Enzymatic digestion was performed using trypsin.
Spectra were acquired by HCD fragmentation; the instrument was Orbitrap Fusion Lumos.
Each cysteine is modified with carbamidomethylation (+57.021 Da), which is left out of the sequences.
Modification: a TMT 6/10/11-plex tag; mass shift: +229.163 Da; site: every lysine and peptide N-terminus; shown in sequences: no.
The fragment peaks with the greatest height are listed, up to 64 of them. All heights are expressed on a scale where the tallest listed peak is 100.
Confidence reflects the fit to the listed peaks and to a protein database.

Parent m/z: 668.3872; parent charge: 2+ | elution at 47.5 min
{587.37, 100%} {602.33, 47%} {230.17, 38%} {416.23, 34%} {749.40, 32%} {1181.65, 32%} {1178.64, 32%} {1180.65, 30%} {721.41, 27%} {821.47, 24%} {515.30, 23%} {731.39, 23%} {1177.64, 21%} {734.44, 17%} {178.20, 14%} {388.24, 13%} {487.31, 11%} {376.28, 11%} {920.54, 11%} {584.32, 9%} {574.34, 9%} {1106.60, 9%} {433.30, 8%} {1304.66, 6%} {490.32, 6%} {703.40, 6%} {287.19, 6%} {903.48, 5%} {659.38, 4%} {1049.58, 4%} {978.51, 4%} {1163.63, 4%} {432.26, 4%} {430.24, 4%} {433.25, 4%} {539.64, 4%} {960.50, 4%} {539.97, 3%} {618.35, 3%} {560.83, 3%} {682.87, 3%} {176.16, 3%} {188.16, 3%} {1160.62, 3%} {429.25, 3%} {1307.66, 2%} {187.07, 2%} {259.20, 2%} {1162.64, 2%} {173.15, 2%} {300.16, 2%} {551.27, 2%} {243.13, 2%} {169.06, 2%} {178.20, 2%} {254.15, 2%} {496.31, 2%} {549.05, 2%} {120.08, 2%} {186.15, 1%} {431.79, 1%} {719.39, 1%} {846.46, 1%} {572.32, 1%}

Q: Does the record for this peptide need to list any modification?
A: No.

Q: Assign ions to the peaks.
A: {"immonium F": 120.08, "intact tag": 230.17, "a1": 259.20, "b1": 287.19, "y1": 376.28, "a2": 388.24, "b2": 416.23, "y2": 433.30, "a3": 487.31, "y3": 490.32, "b3": 515.30, "a4": 574.34, "b4-H2O": 584.32, "y4": 587.37, "b4": 602.33, "precursor-H2O++": 659.38, "a5": 721.41, "b5-H2O": 731.39, "y5": 734.44, "b5": 749.40, "y6": 821.47, "b6": 846.46, "b7": 903.48, "y7": 920.54, "b8": 960.50, "y8": 1049.58}

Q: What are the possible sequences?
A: GEVSFPGGK [confident]

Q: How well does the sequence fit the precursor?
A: Calculated m/z 668.3873 implies an error of -0.1 ppm.

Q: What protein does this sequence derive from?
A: Mitochondrial coenzyme A diphosphatase NUDT8 (Nudt8, Q9CR24), residues 62 to 70.

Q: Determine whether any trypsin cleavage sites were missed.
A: None.

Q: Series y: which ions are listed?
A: y1, y2, y3, y4, y5, y6, y7 and y8.